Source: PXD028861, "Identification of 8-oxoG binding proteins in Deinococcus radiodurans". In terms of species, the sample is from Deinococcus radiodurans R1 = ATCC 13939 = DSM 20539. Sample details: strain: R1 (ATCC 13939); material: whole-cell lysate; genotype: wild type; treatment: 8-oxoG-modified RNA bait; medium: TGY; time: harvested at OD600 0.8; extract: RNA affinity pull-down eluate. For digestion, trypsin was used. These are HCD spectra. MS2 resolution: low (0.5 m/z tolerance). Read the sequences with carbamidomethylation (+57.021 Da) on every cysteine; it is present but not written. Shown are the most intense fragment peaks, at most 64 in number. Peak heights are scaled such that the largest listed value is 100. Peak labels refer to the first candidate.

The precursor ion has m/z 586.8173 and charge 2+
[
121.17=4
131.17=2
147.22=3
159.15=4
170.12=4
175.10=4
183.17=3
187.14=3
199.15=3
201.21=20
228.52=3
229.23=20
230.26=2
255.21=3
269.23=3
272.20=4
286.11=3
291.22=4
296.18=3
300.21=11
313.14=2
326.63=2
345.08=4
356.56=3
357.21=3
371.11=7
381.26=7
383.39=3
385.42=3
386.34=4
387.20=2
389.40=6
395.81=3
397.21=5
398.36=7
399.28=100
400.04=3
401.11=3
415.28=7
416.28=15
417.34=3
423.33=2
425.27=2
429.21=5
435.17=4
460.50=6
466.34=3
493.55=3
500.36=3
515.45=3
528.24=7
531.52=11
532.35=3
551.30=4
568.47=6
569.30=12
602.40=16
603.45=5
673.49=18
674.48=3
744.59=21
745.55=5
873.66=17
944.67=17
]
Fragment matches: 389.40: y3 | 460.50: y4 | 531.52: y5 | 602.40: y6 | 673.49: y7 | 744.59: y8 | 873.66: y9 | 944.67: y10 | 229.23: b2 | 300.21: b3 | 500.36: b5 | 201.21: a2 | 272.20: a3 | 532.35: y5 isotope | 603.45: y6 isotope | 674.48: y7 isotope | 745.55: y8 isotope
Proposed peptides:
* DLAEAAAAALTR [0.99]
Molecular formula: C49H85N15O18; Mass error: +0.3 ppm; Intensity explained: 39%; Bond coverage: 8 of 11; Taxon: Deinococcus radiodurans; Neutral mass: 1171.620 Da; Order not shown by the fragments: D1-L2, L10-R12